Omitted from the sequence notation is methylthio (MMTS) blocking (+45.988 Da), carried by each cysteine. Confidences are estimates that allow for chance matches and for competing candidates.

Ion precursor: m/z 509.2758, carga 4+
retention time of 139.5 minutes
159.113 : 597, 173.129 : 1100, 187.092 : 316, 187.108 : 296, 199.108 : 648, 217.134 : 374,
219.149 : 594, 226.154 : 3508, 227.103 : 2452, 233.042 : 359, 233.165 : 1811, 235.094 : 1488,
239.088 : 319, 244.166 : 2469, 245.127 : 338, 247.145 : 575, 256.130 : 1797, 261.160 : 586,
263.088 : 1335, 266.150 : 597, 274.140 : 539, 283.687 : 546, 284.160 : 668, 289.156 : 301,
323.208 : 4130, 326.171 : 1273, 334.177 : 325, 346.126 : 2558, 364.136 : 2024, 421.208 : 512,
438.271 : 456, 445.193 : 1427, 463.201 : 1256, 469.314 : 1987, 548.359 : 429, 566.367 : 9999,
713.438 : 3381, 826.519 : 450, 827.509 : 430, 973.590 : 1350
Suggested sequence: ICTVPEVSSVFIFPPKPK
How sure: 0.99
Molecular formula: C96H152N20O24S2 | Calculated mass: 2033.0730 Da | Share of listed intensity explained: 91% | Backbone bonds with an ion: 9 of 17 | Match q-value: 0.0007 | Observed mass: 2033.074 Da | Termini: one end was not made by the enzyme
What each peak is: {"int(VS-CO)": 159.113, "int(VS)": 187.108, "int(PE-CO)": 199.108, "int(FP-CO)": 217.134, "int(VF-CO)": 219.149, "y2-H2O": 226.154, "int(PE)": 227.103, "int(FI-CO)": 233.165, "a2": 235.094, "y2": 244.166, "int(FP)": 245.127, "int(VF)": 247.145, "int(VSS-H2O)": 256.130, "int(FI)": 261.160, "b2": 263.088, "int(VSS)": 274.140, "y5²⁺": 283.687, "int(PPK)": 323.208, "int(VPE)": 326.171, "int(SVF)": 334.177, "b3-H2O": 346.126, "b3": 364.136, "int(SSVF)": 421.208, "b4-H2O": 445.193, "b4": 463.201, "y4": 469.314, "y5": 566.367, "y6": 713.438, "y7": 826.519, "y8": 973.590}

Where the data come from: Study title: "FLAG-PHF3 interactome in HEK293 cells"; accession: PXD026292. Organism(s): Homo sapiens. The study identifies PHF3 as a reader of the phosphorylated RNA polymerase II C-terminal domain and a regulator of transcription and mRNA stability. This dataset maps the PHF3 interactome: FLAG-tagged PHF3 was transiently expressed in HEK293T cells and immunoprecipitated with anti-FLAG beads, with empty-vector immunoprecipitations as controls, across several independent experiments. The sample: strain: HEK293T; material: cells (anti-FLAG immunoprecipitate); time: 48 h after transfection; extract: glycine eluate, trypsin digest. The digestion used trypsin. Spectra were recorded on Q Exactive using HCD fragmentation.